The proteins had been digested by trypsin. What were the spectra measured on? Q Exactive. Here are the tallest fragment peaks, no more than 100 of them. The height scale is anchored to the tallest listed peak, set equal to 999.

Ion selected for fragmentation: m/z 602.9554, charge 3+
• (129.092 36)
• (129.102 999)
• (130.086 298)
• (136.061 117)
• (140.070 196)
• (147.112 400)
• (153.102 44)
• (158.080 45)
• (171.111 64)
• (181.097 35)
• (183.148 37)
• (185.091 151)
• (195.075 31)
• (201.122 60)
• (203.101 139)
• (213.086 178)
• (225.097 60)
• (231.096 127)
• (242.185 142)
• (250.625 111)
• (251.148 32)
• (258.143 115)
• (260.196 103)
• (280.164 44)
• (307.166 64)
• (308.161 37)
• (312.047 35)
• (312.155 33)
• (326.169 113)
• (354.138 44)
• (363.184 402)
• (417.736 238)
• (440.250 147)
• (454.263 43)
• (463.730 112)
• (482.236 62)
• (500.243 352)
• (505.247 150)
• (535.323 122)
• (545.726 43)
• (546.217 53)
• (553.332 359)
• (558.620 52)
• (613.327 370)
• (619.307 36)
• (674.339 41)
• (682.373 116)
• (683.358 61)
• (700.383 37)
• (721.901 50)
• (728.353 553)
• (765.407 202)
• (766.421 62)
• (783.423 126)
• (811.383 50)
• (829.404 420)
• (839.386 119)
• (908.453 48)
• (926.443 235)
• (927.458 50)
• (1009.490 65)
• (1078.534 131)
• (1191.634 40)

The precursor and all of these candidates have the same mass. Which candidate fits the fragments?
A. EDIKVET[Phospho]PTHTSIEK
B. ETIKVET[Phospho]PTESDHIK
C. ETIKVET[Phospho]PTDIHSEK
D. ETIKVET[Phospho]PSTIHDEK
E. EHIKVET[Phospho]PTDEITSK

Pick C, ETIKVET[Phospho]PTDIHSEK. Matched b and y ions per candidate: 1 for A, 8 for B, 11 for C, 6 for D and 1 for E.

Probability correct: 0.99
Peaks accounted for: 147.112 (y1+) | 363.184 (y3+) | 500.243 (y4+) | 250.625 (y4++) | 613.327 (y5+) | 307.166 (y5++) | 728.353 (y6+) | 829.404 (y7+) | 463.730 (y8++) | 231.096 (b2+) | 700.383 (b6+) | 129.102 (y1-H2O+) | 130.086 (y1-NH3+) | 258.143 (y2-H2O+) | 482.236 (y4-H2O+) | 811.383 (y7-H2O+) | 1009.490 (y9-H3PO4+) | 505.247 (y9-H3PO4++) | 545.726 (y9-NH3++) | 619.307 (y11-H3PO4++) | 213.086 (b2-H2O+) | 326.169 (b3-H2O+) | 454.263 (b4-H2O+) | 553.332 (b5-H2O+) | 682.373 (b6-H2O+) | 683.358 (b6-NH3+) | 783.423 (b7-H3PO4+) | 203.101 (a2+) | 225.097 (int. HS) | 242.185 (int. IK) | 251.148 (int. IH) | 354.138 (int. HSE)